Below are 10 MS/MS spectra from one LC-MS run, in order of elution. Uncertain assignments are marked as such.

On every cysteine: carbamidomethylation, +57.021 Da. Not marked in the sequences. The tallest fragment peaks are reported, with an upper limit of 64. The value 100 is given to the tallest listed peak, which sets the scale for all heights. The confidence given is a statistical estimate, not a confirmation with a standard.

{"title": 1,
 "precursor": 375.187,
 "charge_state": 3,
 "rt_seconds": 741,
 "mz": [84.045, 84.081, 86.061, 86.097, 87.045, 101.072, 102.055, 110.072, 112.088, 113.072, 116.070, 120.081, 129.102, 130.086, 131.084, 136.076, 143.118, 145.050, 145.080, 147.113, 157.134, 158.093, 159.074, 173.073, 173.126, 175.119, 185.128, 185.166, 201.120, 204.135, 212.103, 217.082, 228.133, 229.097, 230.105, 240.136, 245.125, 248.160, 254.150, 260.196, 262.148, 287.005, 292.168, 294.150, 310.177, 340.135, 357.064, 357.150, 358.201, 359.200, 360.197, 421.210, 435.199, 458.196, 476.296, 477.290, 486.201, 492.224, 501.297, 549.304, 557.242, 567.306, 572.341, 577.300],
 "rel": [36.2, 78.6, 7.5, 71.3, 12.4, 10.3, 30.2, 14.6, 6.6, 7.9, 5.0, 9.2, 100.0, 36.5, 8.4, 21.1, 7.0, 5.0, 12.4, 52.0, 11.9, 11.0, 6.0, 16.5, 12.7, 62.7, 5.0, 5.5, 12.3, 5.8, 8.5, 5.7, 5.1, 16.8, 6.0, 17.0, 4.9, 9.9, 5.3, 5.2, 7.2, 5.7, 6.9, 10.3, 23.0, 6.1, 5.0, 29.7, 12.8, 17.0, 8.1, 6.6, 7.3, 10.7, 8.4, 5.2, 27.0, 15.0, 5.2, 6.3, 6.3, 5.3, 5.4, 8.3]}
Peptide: M(+15.99)VQE(-18.01)AEKYK, tentative, 60%; alternatively M(+15.99)VQEAE(-18.01)KYK, speculative, 10%; alternatively other, speculative, 30%
The peaks do not settle the modification site.
Peak annotations (top candidate): y1 +K (147.113); y2 +Y (310.177); y4 +EK (567.306); b4 (486.201); b5 +A (557.242); y1-H2O (129.102); y1-NH3 (130.086); y2-H2O (292.168); y4-H2O (549.304); b2-H2O (229.097); imm(E-H2O) (84.045); imm(K-NH3) (84.081); imm(Q) (101.072); imm(E) (102.055); imm(Y) (136.076)

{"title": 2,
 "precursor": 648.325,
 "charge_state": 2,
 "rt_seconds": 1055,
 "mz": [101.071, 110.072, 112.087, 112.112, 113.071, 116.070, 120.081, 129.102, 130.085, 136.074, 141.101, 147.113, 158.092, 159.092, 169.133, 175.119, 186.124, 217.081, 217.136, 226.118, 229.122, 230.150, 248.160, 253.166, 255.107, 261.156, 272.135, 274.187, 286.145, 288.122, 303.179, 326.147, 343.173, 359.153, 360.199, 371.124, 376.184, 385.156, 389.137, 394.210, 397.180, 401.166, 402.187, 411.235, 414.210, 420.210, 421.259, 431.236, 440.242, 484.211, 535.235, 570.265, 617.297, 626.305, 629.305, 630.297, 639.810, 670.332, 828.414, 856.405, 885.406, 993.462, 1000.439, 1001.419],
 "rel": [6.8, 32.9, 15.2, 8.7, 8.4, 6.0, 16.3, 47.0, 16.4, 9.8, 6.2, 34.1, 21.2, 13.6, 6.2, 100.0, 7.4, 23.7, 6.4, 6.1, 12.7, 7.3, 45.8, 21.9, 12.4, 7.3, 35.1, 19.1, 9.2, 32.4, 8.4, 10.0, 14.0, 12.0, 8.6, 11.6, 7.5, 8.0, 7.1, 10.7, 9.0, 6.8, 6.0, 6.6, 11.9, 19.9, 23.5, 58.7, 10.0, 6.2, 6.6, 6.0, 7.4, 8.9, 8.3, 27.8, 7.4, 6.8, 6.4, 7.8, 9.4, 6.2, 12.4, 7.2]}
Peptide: (+26.02)-IRDMQWHQR, fair, 65%; alternatively other, speculative, 35%
Peak annotations: y1 +R (175.119); y2 +Q (303.179); y3 +H (440.242); y4 +W (626.305); y6 +MQ (885.406); y7 +D (1000.439); b3 +(+26.02)-IRD (411.235); b5 +MQ (670.332); b6 +W (856.405); b7 +H (993.462); y1-NH3 (158.092); y2-NH3 (286.145); y8-NH3^2 (570.265); b3-NH3 (394.210); a1 (112.112); a6 (828.414); parent-NH3^2 (639.810); imm(Q) (101.071); imm(H) (110.072); imm(R-NH3) (112.087); imm(W) (159.092)

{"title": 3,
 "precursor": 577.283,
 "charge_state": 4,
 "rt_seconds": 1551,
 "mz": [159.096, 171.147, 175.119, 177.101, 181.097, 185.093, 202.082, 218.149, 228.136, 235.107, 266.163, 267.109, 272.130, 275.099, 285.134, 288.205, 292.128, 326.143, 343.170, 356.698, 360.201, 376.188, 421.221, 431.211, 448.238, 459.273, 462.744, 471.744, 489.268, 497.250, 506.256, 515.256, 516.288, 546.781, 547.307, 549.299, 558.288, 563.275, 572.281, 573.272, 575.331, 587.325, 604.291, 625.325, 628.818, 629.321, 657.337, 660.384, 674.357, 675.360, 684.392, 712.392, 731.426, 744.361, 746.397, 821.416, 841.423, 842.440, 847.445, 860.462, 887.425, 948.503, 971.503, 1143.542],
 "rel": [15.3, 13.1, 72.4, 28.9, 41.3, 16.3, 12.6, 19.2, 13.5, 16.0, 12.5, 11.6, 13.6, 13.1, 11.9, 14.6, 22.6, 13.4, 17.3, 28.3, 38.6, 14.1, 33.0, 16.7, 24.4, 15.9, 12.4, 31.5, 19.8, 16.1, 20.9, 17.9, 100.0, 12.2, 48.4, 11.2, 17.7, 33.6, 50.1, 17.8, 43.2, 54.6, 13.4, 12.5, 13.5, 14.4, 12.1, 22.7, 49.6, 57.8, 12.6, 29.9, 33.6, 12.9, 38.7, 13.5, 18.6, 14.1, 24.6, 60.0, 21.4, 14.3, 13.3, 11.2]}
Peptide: RLTGFHETSNINDFSAGVANR, good, 90%
Chemical formula: C98H152N32O33 | Explained intensity: 53% | Bonds covered: 14 of 20
Peak annotations: y1 +R (175.119); y3 +AN (360.201); y4 +V (459.273); y5 +G (516.288); y6 +A (587.325); y7 +S (674.357); y8 +F (821.416); b5 (575.331); b6 +H (712.392); b6^2 (356.698); b7 +E (841.423); b7^2 (421.221); b8^2 +T (471.744); b9^2 +S (515.256); b10 +N (1143.542); b10^2 (572.281); b11^2 +I (628.818); y3-NH3 (343.170); y7-NH3 (657.337); b8-H2O^2 (462.744); b9-H2O^2 (506.256); b10-H2O^2 (563.275); b16-NH3^2 (887.425); a6 (684.392); internal SN (202.082); internal NI (228.136); internal FS (235.107); internal HE (267.109); internal FH (285.134); b11^2 isotope (629.321)

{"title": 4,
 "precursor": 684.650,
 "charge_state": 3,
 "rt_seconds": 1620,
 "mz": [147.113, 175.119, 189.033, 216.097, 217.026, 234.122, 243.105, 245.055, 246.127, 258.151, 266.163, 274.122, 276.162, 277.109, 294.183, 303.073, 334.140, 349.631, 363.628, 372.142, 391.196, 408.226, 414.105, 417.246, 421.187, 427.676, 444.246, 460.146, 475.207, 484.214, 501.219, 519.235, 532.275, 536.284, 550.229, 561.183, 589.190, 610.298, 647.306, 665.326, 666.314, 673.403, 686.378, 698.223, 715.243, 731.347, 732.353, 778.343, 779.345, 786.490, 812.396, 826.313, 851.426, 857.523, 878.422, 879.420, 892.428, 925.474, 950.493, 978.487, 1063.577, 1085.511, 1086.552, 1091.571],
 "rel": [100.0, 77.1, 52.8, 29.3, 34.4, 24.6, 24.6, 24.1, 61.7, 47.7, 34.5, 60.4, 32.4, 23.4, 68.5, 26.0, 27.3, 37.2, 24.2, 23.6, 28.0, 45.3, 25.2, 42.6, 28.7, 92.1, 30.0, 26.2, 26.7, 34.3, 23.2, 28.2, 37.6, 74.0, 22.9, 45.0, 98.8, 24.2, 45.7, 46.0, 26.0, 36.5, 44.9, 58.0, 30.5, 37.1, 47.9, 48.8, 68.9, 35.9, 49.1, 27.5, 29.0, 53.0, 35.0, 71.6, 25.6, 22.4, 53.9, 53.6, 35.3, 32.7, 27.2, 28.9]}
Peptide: M(+15.99)D(-18.01)SQEHKICLFEGANFK, fair, 75%; alternatively M(+15.99)DSQE(-18.01)HKICLFEGANFK, speculative, 10%; alternatively M(+15.99)DS(-18.01)QEHKICLFEGANFK, speculative, 5%
The peaks do not settle the modification site.
Peak annotations (top candidate): y1 +K (147.113); y2 +F (294.183); y3 +N (408.226); y5 +GA (536.284); y6 +E (665.326); y7 +F (812.396); y8 +L (925.474); y9 +C (1085.511); b2 +M(+15.99)D(-18.01) (245.055); b4 +SQ (460.146); b5 +E (589.190); b6^2 +H (363.628); b7^2 +K (427.676); b8^2 +I (484.214); y3-NH3 (391.196); y6-H2O (647.306); b8-H2O^2 (475.207); b13-H2O^2 (778.343); internal FEG (334.140); internal CLF (421.187); internal CLFE (550.229)

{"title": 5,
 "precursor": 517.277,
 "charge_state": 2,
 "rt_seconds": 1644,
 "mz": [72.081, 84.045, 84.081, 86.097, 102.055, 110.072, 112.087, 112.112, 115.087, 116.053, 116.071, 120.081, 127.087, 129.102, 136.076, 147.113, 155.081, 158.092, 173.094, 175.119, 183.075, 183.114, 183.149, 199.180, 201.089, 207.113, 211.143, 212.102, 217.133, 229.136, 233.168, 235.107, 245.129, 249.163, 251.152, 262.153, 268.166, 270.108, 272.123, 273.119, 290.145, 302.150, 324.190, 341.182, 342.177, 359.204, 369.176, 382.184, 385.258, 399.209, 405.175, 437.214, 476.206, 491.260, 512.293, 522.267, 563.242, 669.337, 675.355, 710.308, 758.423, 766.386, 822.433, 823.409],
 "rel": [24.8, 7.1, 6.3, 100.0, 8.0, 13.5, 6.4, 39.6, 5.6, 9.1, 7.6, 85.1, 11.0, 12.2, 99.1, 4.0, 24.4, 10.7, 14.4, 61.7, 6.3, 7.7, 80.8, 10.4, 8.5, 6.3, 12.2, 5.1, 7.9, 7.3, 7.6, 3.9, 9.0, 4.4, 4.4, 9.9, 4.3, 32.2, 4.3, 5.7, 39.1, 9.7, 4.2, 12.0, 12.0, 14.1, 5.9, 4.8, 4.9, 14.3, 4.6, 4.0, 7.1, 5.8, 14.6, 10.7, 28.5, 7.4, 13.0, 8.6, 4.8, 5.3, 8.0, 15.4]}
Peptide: (+26.02)-ALGPFYPSR, fair, 80%; alternatively other, speculative, 20%
Peak annotations: y1 +R (175.119); y2 +S (262.153); y3 +P (359.204); y4 +Y (522.267); y5 +F (669.337); y6 +P (766.386); y7 +G (823.409); b2 +(+26.02)-AL (211.143); b3 +G (268.166); b5 +PF (512.293); b6 +Y (675.355); y1-NH3 (158.092); y2-NH3 (245.129); y3-NH3 (342.177); a2 (183.149); internal GP-CO (127.087); internal GP (155.081); internal GPF (302.150); imm(L/I) (86.097); imm(R-NH3) (112.087); imm(F) (120.081); imm(Y) (136.076)

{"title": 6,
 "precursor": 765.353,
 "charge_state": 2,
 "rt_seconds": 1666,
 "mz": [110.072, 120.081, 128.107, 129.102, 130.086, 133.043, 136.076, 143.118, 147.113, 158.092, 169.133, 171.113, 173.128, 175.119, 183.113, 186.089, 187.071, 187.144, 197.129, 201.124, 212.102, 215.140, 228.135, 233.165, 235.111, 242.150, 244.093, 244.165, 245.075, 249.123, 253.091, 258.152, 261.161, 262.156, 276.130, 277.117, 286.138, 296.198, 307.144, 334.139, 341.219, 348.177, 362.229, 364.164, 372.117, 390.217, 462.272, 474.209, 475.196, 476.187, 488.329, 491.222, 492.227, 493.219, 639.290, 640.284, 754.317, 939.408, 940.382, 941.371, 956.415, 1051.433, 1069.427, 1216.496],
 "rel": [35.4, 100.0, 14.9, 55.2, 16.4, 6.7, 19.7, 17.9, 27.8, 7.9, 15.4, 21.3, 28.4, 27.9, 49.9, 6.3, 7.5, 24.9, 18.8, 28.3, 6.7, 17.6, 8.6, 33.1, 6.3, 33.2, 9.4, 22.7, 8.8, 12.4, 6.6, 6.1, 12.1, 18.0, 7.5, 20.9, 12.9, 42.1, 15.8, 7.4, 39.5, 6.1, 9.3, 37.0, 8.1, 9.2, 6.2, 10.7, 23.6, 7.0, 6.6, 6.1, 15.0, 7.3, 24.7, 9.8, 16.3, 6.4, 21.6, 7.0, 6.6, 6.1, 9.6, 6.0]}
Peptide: VTLFEGEN(+0.98)FQGCK, firm, 98%
Chemical formula: C67H100N16O23S | Explained intensity: 62% | Bonds covered: 10 of 12 | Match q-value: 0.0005
Peak annotations: y1 +K (147.113); y2 +C (307.144); y3 +G (364.164); y4 +Q (492.227); y5 +F (639.290); y6 +N(+0.98) (754.317); y8 +GE (940.382); y9 +E (1069.427); y10 +F (1216.496); b2 +VT (201.124); y1-H2O (129.102); y1-NH3 (130.086); y4-H2O (474.209); y4-NH3 (475.196); b2-H2O (183.113); b3-H2O (296.198); a2 (173.128); internal QG-CO (158.092); internal QG (186.089); internal EG (187.071); internal TL-CO (187.144); internal TL-H2O (197.129); internal TL (215.140); internal LF-CO (233.165); internal EN(+0.98) (245.075); internal FE-CO (249.123); internal LF (261.161); internal FE (277.117); internal FEG (334.139); imm(F) (120.081); imm(C(cam)) (133.043)

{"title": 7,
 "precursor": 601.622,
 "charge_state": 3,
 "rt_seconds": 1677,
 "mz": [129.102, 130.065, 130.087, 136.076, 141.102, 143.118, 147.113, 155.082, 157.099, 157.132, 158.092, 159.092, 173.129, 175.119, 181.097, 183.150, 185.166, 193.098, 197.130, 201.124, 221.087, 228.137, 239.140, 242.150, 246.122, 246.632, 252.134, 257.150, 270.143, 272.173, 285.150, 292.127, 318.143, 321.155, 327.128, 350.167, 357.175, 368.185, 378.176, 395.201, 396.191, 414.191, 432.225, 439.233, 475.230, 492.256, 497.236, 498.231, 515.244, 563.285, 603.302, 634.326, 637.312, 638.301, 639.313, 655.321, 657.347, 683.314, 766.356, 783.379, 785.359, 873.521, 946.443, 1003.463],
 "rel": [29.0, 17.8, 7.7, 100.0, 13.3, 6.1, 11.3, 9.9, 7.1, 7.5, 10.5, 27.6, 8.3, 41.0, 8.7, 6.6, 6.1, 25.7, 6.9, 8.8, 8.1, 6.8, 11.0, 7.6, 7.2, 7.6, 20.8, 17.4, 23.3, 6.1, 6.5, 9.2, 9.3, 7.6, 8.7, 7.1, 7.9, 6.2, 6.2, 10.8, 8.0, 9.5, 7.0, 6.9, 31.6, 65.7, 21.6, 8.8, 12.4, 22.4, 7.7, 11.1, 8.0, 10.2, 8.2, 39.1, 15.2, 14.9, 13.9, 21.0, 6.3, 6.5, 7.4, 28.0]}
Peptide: (+42.01)-VQSGTWVGYQYPGYR, good, 90%
Chemical formula: C84H115N21O24 | Explained intensity: 61% | Bonds covered: 10 of 14 | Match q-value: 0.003
Peak annotations: y1 +R (175.119); y3 +GY (395.201); y4 +P (492.256); y4^2 (246.632); y5 +Y (655.321); y6 +Q (783.379); y7 +Y (946.443); y8 +G (1003.463); b2 +(+42.01)-VQ (270.143); b3 +S (357.175); b5 +GT (515.244); y1-NH3 (158.092); y2-NH3 (321.155); y3-NH3 (378.176); y4-NH3 (475.230); y5-NH3 (638.301); y6-NH3 (766.356); b2-H2O (252.134); b4-H2O (396.191); b5-H2O (497.236); b6-H2O (683.314); a2 (242.150); internal PG (155.082); internal YQ (292.127); internal YPG (318.143); imm(Y) (136.076); imm(W) (159.092)

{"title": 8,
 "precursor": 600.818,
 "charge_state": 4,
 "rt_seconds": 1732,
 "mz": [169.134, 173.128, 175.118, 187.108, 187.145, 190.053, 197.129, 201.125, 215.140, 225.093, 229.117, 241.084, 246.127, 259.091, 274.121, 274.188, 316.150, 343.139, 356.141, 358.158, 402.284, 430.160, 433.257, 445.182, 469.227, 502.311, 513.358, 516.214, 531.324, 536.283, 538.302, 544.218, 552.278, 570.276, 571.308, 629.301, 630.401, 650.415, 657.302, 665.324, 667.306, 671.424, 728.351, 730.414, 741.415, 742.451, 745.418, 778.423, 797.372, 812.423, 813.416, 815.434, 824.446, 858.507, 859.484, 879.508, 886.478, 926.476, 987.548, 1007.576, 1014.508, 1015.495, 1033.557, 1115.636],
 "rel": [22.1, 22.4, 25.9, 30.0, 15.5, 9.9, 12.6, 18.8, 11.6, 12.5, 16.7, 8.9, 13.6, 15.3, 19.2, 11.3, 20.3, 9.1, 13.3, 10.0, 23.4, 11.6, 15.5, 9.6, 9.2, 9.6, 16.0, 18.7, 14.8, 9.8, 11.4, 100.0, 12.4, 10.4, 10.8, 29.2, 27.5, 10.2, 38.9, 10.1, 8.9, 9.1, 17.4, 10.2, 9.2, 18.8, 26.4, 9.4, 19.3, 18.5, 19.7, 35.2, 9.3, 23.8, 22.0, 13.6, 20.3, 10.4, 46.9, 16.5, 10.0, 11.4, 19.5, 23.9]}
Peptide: M(+15.99)VNS(-18.01)NLASVEELKEIDVEVRK, tentative, 55%; alternatively M(+15.99)VNSNLAS(-18.01)VEELKEIDVEVRK, speculative, 10%; alternatively M(+15.99)VNSNLASVE(-18.01)ELKEIDVEVRK, speculative, 10%; alternatively M(+15.99)VNSNLASVEE(-18.01)LKEIDVEVRK, speculative, 10%; alternatively other, speculative, 15%
The peaks do not settle the modification site.
Peak annotations (top candidate): y3 +VRK (402.284); y4 +E (531.324); y5 +V (630.401); y6 +D (745.418); y7 +I (858.507); y8 +E (987.548); y9 +K (1115.636); b5 (544.218); b6 +L (657.302); b7 +A (728.351); b3-H2O (343.139); b8-H2O (797.372); b17-H2O^2 (926.476); internal SVE (316.150); internal VEE (358.158)

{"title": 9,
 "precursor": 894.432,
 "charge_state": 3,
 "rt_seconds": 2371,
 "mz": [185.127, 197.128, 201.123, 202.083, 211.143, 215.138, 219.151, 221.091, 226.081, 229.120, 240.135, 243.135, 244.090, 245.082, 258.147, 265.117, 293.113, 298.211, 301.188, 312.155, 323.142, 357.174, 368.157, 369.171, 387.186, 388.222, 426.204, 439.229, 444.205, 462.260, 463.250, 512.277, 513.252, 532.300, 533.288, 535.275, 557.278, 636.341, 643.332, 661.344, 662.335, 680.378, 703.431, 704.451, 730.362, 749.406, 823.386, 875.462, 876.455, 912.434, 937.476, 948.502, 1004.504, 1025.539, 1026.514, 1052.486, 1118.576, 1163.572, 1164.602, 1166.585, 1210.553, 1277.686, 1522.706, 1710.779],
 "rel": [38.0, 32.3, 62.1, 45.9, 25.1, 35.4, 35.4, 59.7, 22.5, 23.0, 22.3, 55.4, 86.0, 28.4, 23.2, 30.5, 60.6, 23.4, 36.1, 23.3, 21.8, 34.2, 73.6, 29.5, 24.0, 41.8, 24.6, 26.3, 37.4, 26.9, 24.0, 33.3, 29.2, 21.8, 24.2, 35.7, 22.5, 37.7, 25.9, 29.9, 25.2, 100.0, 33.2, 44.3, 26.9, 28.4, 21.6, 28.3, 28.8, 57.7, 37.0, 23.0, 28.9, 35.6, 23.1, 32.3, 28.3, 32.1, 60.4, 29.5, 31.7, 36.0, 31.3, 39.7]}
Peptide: YGFVYELETGEQFLETIEKEQ(+0.98)K, tentative, 50%; alternatively YGFVYELETGEQ(+0.98)FLETIEKEQK, speculative, 20%; alternatively other, speculative, 30%
The peaks do not settle the modification site.
Peak annotations (top candidate): y4 (533.288); y5 +E (662.335); y7 +TI (876.455); y9 +LE (1118.576); y17^2 (1026.514); b2 +YG (221.091); b3 +F (368.157); y3-H2O (387.186); y4-H2O^2 (258.147)

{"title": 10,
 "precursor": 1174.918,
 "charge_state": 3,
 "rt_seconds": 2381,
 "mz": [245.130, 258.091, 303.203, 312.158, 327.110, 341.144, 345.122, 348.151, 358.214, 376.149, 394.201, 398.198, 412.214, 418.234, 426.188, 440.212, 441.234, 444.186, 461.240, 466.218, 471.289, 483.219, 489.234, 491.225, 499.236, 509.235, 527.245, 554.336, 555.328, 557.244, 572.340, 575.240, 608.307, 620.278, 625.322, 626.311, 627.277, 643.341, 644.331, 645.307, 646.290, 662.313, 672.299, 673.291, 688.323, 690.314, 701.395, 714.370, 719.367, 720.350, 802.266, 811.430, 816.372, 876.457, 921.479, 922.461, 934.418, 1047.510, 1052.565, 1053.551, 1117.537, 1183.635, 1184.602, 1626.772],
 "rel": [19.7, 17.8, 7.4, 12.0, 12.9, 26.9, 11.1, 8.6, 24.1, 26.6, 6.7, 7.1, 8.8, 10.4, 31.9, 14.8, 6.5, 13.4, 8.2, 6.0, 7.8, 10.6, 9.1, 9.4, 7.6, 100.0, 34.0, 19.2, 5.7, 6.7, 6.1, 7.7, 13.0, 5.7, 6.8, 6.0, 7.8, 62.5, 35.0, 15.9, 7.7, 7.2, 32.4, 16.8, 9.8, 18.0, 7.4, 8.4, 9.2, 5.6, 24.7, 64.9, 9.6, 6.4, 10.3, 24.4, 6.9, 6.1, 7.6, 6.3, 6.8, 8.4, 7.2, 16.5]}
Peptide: (+26.02)-LGDNTYPFLLTFPDYLPCSVMLQPAPQDVGK, tentative, 40%; alternatively other, tentative, 60%
Peak annotations: y3 +VGK (303.203); y4 +D (418.234); y6 +PQ (643.341); y7 +A (714.370); y8 +P (811.430); y10 +LQ (1052.565); y11 +M (1183.635); y15 (1626.772); b3 +(+26.02)-LGD (312.158); b5 +NT (527.245); b6 +Y (690.314); b8 +PF (934.418); b9 +L (1047.510); y6-H2O (625.322); y6-NH3 (626.311); y9-H2O (921.479); y9-NH3 (922.461); y9-H2O^2 (461.240); b5-H2O (509.235); b6-H2O (672.299); b6-NH3 (673.291); a6 (662.313); internal PF (245.130); internal PC (258.091); internal PCS-H2O (327.110); internal PQD (341.144); internal PCS (345.122); internal PFL (358.214); internal PDY (376.149); internal PQDV (440.212); internal PDYL (489.234); internal PFLLT (572.340); internal PAPQDV (608.307)

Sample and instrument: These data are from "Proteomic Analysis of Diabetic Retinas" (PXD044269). Source organism: Mus musculus. Experimental condition: strain: C57BL/6J; material: retina; extract: global proteome (no glycan enrichment). Protease: trypsin. The measurements used LTQ Orbitrap Velos as the mass spectrometer and HCD for fragmentation.